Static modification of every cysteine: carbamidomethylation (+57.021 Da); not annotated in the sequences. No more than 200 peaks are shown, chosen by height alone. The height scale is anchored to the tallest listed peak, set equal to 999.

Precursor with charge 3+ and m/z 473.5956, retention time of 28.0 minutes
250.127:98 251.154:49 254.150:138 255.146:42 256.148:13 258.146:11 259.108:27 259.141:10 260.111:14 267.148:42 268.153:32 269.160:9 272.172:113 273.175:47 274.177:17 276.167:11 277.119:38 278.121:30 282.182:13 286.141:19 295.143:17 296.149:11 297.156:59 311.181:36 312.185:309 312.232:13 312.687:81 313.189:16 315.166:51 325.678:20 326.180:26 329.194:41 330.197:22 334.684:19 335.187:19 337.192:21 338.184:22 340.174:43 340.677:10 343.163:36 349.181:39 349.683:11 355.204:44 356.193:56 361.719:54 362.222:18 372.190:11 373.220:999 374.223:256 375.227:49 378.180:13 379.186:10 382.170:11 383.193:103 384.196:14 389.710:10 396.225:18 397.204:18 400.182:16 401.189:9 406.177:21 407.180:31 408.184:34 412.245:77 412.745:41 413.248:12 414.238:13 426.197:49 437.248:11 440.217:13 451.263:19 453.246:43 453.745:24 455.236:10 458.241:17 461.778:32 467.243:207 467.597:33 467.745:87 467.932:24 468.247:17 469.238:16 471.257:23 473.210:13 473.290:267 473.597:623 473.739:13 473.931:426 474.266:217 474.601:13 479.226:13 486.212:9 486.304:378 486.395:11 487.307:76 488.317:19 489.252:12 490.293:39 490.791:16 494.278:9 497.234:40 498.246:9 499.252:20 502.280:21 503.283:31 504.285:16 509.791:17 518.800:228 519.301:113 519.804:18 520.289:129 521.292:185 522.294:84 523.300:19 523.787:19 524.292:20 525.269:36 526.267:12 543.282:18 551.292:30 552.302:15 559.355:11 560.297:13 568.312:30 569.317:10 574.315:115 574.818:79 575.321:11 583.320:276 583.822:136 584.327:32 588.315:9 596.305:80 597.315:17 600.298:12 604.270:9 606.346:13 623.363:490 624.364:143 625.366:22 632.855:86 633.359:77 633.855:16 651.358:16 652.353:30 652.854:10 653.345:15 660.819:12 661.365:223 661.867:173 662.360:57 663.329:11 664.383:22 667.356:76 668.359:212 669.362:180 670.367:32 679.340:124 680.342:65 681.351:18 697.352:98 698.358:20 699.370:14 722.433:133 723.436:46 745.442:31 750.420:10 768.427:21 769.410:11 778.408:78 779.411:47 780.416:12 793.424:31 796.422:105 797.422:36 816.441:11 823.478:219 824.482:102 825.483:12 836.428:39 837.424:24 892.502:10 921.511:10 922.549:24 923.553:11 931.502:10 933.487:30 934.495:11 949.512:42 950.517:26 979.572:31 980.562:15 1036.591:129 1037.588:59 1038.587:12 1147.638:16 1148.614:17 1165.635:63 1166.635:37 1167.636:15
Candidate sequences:
1. PGVEGGVTVHIPTR (0.98)
Mods: none
Monoisotopic mass: 1417.7678 Da
Error: -2.0 ppm
Bonds covered: 12 of 13
From protein: Aconitate hydratase (acnA, Q1DCK3)
Position in protein: 749-762
Identified fragments:
373.220 y3
473.597 parent 3+
623.363 y5
473.931 parent 3+ isotope
486.304 y4
312.185 y5 2+
583.320 y11 2+
374.223 y3 isotope
518.800 y10 2+
661.365 y13 2+
823.478 y7
474.266 parent 3+ 2nd isotope
467.243 b10 2+
669.362 a8
661.867 y13 2+ isotope
624.364 y5 isotope
254.150 b3
583.822 y11 2+ isotope
722.433 y6
1036.591 y10
679.340 b8-H2O
574.315 y11-H2O 2+
519.301 y10 2+ isotope
796.422 b9
383.193 b4
824.482 y7 isotope
697.352 b8
467.745 b10 2+ isotope
632.855 y12 2+
312.687 y5 2+ isotope
596.305 b7
574.818 y11-H2O 2+ isotope
778.408 b9-H2O
412.245 y7 2+
633.359 y12 2+ isotope
487.307 y4 isotope
680.342 b8-H2O isotope
1165.635 y11
1037.588 y10 isotope
356.193 y3-NH3
361.719 y6 2+
315.166 internal GGVT
375.227 y3 2nd isotope
779.411 b9-H2O isotope
723.436 y6 isotope
412.745 y7 2+ isotope
497.234 b6
490.293 y9 2+
1166.635 y11 isotope
797.422 b9 isotope
343.163 internal GVEG
467.597 parent-H2O 3+
584.327 y11 2+ 2nd isotope
670.367 a8 isotope
461.778 y8 2+
979.572 y9
933.487 b10
568.312 a7
922.549 y8
467.932 parent-H2O 3+ isotope
625.366 y5 2nd isotope
338.184 internal TVH
768.427 a9
698.358 b8 isotope
524.292 b11 2+ isotope
286.141 internal GVE
451.263 internal TVHI
523.787 b11 2+
681.351 b8-H2O 2nd isotope
362.222 y6 2+ isotope
519.804 y10 2+ 2nd isotope
458.241 b10-H2O 2+
468.247 b10 2+ 2nd isotope
509.791 y10-H2O 2+
1148.614 y11-NH3
633.855 y12 2+ 2nd isotope
313.189 y5 2+ 2nd isotope
490.791 y9 2+ isotope
469.238 a6
1167.636 y11 2nd isotope
384.196 b4 isotope
474.601 parent 3+ 3rd isotope
440.217 b5
479.226 b6-H2O
825.483 y7 2nd isotope
413.248 y7 2+ 2nd isotope
1038.587 y10 2nd isotope
780.416 b9-H2O 2nd isotope
923.553 y8 isotope
934.495 b10 isotope
575.321 y11-H2O 2+ 2nd isotope
276.167 y2
437.248 internal VTVH
258.146 internal GVT
569.317 a7 isotope
259.141 y2-NH3

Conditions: Sample species: Myxococcus xanthus DK 1622. Experimental condition: strain: DK1622 background; material: cells. Digestion of the proteins employed trypsin. Mass spectrometer Orbitrap Exploris 480, fragmentation HCD.